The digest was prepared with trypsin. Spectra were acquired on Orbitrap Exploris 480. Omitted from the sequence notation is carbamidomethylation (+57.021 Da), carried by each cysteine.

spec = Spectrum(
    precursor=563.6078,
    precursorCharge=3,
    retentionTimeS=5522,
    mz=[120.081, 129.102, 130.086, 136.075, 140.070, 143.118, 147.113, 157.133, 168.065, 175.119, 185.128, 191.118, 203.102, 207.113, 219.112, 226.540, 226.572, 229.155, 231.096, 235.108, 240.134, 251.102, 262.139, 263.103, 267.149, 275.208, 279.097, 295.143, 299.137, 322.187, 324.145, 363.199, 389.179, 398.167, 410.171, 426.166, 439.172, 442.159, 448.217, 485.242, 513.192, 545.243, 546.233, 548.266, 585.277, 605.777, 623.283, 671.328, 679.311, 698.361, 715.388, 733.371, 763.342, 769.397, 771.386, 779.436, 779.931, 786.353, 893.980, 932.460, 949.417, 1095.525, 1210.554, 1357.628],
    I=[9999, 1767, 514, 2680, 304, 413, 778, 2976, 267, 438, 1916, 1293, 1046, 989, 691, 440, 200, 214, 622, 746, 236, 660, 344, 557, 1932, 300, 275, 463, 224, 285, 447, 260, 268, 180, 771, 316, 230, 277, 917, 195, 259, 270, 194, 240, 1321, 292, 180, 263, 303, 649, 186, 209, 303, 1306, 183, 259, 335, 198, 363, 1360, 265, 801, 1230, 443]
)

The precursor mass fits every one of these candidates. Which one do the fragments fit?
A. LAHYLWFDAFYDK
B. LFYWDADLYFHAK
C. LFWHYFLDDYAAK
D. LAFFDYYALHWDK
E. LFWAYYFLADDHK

Candidate D. Per candidate, the matched b and y ions number 5 for A, 1 for B, 1 for C, 14 for D and 1 for E.

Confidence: 99%
Peak assignments:
| m/z | ion |
|---|---|
| 120.081 | immonium F |
| 157.133 | a2 |
| 136.075 | immonium Y |
| 267.149 | internal-FF-CO |
| 185.128 | b2 |
| 129.102 | y1-H2O |
| 932.460 | y7 |
| 585.277 | y4 |
| 769.397 | y6 |
| 191.118 | internal-AF-CO |
| 1210.554 | y9 |
| 207.113 | internal-YA-CO |
| 448.217 | y3 |
| 1095.525 | y8 |
| 147.113 | y1 |
| 410.171 | internal-FFD |
| 235.108 | internal-YA |
| 219.112 | internal-AF |
| 251.102 | internal-DY-CO |
| 698.361 | y5 |
| 263.103 | internal-FD |
| 130.086 | y1-NH3 |
| 295.143 | internal-FF |
| 324.145 | internal-HW |
| 1357.628 | y10 |
| 262.139 | y2 |
| 426.166 | internal-FDY |
| 679.311 | y10++ |
| 605.777 | y9++ |
| 322.187 | internal-ALH |
| 442.159 | internal-DYY |
| 279.097 | internal-DY |
| 548.266 | y8++ |
| 439.172 | internal-HWD |